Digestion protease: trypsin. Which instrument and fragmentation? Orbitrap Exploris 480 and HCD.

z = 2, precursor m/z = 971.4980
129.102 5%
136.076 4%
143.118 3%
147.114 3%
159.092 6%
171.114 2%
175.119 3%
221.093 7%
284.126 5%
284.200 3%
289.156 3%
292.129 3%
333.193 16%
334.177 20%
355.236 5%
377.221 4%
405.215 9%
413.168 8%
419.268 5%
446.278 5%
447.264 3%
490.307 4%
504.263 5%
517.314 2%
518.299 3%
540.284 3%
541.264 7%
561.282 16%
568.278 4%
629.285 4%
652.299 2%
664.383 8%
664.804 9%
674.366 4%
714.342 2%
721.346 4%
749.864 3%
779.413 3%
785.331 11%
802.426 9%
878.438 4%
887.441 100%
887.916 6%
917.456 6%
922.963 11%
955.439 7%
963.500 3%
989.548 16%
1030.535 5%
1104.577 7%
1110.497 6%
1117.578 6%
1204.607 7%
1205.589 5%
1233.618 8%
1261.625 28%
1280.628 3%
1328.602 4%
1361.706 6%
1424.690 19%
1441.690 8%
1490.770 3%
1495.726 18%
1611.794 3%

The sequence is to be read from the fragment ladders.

Neutral precursor mass: 1940.981 Da, from m/z 971.4980 at charge 2+.

y ions, from the C-terminus, starting at water plus a proton (19.018):
y1 175.119: +156.101 = R
y 504.263: +329.144 = a gap, left open
y 561.282: +57.019 = G
y 674.366: +113.084 = L/I
y 802.426: +128.060 = Q
y 917.456: +115.030 = D
y 1030.535: +113.079 = L/I
y 1117.578: +87.043 = S
y 1204.607: +87.029 = S
y 1261.625: +57.018 = G
y 1424.690: +163.065 = Y
y 1495.726: +71.036 = A
MH+ - last y ion: 446.26 = a gap, left open

Beginning at a proton (1.007), read the b ions from the N-terminus:
b2 221.093: +220.086 = tentatively G + Y, order unknown
b3 334.177: +113.084 = L/I
b4 447.264: +113.087 = L/I
b5 518.299: +71.035 = A

These singly charged ions give only part of the sequence: [gap 220.086]LLAYGSSLDQLG[gap 329.144]R. Read L as L or I.

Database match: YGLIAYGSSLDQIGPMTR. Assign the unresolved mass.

YG weighs 220.085, for the gap of 220.086.
PMT weighs 329.141, for the gap of 329.144.
Calculated mass 1940.967 Da; observed 1940.981 Da.

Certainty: 99%
Peak labels:
- imm(Y), 136.08
- y(1)+, 175.12
- b(2)+, 221.09
- int(GLI), 284.20
- int(AYG), 292.13
- b(3)+, 334.18
- int(GLIA), 355.24
- int(IAYG), 405.22
- a(4)+, 419.27
- b(4)+, 447.26
- a(5)+, 490.31
- y(4)+, 504.26
- b(5)+, 518.30
- y(5)+, 561.28
- y(6)+, 674.37
- y(7)+, 802.43
- y(8)+, 917.46
- y(9)+, 1030.54
- y(10)+, 1117.58
- y(11)+, 1204.61
- y(12)+, 1261.63
- y(13)+, 1424.69
- y(14)+, 1495.73